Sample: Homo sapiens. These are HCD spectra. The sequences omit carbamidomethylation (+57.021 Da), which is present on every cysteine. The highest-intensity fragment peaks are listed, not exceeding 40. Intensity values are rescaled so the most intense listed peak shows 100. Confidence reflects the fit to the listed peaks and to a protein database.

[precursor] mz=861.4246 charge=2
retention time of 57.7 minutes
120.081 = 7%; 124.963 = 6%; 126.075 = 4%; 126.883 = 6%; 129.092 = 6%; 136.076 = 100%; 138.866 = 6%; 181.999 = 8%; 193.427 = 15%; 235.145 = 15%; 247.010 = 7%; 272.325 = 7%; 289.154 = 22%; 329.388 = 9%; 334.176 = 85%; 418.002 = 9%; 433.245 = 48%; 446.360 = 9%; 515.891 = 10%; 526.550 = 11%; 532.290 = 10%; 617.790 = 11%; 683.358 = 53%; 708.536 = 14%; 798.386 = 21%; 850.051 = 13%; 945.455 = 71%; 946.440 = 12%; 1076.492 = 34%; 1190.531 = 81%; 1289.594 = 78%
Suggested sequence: GLYVVNMFDTHQAAR
Match confidence: very strong, 99%
Mods: none; Formula: C76H116N22O22S; Mass error: -0.5 ppm; Protein match: Exosome complex component 10 (EXOSC10, Q01780); Residues: 380-394; Organism: Homo sapiens; Observed mass: 1720.835 Da; Stretches of unproven order: G1-Y3, T10-R15
Labelled peaks:
120.081 = 7% [immonium F]; 124.963 = 6% [?]; 126.075 = 4% [?]; 126.883 = 6% [?]; 129.092 = 6% [?]; 136.076 = 100% [immonium Y]; 138.866 = 6% [?]; 181.999 = 8% [?]; 193.427 = 15% [?]; 235.145 = 15% [?]; 247.010 = 7% [?]; 272.325 = 7% [?]; 289.154 = 22% [?]; 329.388 = 9% [?]; 334.176 = 85% [b(3)]; 418.002 = 9% [?]; 433.245 = 48% [b(4)]; 446.360 = 9% [?]; 515.891 = 10% [?]; 526.550 = 11% [?]; 532.290 = 10% [?]; 617.790 = 11% [?]; 683.358 = 53% [y(6)]; 708.536 = 14% [?]; 798.386 = 21% [y(7)]; 850.051 = 13% [?]; 945.455 = 71% [y(8)]; 946.440 = 12% [?]; 1076.492 = 34% [y(9)]; 1190.531 = 81% [y(10)]; 1289.594 = 78% [y(11)]